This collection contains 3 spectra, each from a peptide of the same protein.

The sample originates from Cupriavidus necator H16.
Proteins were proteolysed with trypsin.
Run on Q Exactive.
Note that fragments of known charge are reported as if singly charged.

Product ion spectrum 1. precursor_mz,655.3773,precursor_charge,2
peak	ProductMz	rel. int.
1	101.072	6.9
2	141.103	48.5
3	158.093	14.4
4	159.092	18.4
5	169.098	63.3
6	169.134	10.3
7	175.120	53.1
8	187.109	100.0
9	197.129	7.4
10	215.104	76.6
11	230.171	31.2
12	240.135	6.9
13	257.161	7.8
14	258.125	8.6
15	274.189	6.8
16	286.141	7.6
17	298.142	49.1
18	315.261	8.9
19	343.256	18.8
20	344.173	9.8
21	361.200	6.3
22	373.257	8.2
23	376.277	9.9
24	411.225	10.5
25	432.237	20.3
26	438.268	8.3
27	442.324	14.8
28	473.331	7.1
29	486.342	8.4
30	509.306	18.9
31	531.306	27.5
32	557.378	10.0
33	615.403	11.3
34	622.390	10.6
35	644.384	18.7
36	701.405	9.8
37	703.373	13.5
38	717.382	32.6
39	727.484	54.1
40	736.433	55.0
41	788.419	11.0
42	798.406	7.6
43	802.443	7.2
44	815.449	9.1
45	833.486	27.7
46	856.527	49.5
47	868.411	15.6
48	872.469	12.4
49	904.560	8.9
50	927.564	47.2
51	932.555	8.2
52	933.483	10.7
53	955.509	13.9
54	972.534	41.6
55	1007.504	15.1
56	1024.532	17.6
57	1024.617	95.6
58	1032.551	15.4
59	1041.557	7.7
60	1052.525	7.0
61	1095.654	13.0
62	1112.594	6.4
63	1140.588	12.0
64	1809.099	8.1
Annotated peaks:
m/z 175.120: y1 +R
m/z 274.189: y2 +V
m/z 373.257: y3 +V
m/z 486.342: y4 +L
m/z 557.378: y5 +A
m/z 727.484: y7 +LG
m/z 856.527: y8 +E
m/z 927.564: y9 +A
m/z 1024.617: y10 +P
m/z 1095.654: y11 +A
m/z 215.104: b2 +DV
m/z 286.141: b3 +A
m/z 158.093: y1-NH3
m/z 257.161: y2-NH3
m/z 187.109: a2
m/z 141.103: internal AP-CO
m/z 169.098: internal AP
m/z 240.135: internal APA
m/z 298.142: internal PAE
m/z 411.225: internal PAEL
Peptide: DVAPAELGALVVR
How sure: very strong, 99%

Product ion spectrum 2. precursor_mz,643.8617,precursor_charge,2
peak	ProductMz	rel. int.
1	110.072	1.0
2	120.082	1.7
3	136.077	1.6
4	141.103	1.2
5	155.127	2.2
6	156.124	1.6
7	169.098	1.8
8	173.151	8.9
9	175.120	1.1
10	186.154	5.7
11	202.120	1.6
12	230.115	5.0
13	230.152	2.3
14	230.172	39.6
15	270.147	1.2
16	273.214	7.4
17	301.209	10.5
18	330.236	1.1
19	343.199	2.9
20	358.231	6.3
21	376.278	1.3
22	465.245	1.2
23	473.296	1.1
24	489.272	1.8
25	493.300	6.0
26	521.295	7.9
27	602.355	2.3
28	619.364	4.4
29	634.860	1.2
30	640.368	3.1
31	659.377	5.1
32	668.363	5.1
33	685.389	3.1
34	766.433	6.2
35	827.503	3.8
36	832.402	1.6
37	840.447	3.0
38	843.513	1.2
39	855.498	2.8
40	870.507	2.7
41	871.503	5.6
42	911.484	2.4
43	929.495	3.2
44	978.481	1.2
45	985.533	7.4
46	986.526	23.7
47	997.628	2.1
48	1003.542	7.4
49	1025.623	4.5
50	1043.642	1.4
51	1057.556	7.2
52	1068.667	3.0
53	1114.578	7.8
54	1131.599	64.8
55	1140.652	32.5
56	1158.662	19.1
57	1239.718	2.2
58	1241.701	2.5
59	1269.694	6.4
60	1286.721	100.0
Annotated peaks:
m/z 619.364: y3 +K(tmt)DQ
m/z 766.433: y4 +F
m/z 929.495: y5 +Y
m/z 986.526: y6 +G
m/z 301.209: b1 +(tmt)-A
m/z 358.231: b2 +G
m/z 521.295: b3 +Y
m/z 668.363: b4 +F
m/z 1025.623: b5 +K(tmt)
m/z 1140.652: b6 +D
m/z 911.484: y5-H2O
m/z 273.214: a1
m/z 330.236: a2
m/z 493.300: a3
m/z 640.368: a4
m/z 997.628: a5
m/z 634.860: precursor-H2O++
m/z 1286.721: precursor
m/z 120.082: imm. F
m/z 136.077: imm. Y
m/z 230.172: cleaved tag
Peptide: (tmt)-AGYFK(tmt)DQ
How sure: very strong, 99%

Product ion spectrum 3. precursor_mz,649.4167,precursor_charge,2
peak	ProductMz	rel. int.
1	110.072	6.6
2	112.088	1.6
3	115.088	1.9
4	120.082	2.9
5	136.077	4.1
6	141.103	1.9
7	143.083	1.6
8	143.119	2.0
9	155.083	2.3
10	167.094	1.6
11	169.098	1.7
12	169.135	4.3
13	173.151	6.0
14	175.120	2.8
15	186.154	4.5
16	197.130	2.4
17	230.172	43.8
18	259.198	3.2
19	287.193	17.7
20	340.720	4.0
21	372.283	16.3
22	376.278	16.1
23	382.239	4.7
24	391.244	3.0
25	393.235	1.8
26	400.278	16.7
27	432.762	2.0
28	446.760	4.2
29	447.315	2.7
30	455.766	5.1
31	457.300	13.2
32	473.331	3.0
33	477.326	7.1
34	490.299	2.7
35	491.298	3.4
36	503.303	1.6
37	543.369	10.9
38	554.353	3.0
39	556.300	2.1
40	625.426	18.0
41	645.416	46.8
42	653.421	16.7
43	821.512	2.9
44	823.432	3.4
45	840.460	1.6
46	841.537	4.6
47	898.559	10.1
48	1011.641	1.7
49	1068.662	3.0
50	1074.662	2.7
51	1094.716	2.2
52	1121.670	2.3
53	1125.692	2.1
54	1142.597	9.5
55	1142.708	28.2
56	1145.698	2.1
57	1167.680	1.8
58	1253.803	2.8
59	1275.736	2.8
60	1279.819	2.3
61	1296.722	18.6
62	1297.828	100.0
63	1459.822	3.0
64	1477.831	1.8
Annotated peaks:
m/z 376.278: y1 +K(tmt)
m/z 477.326: y2 +T
m/z 645.416: y4 +PA
m/z 841.537: y6 +PV
m/z 898.559: y7 +G
m/z 1011.641: y8 +I
m/z 287.193: b1 +(tmt)-G
m/z 400.278: b2 +I
m/z 457.300: b3 +G
m/z 554.353: b4 +P
m/z 653.421: b5 +V
m/z 821.512: b7 +PA
m/z 259.198: a1
m/z 372.283: a2
m/z 625.426: a5
m/z 1297.828: precursor
m/z 230.172: cleaved tag
Peptide: (tmt)-GIGPVPATK(tmt)
How sure: very strong, 99%

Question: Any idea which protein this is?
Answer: Beta-ketothiolase BktB (bktB, Q0KBP1).

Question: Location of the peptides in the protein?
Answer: DVAPAELGALVVR (24-36), AGYFKDQ (193-199), GIGPVPATK (291-299).

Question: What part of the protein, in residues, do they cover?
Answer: 7% coverage, from 29 of 394 residues.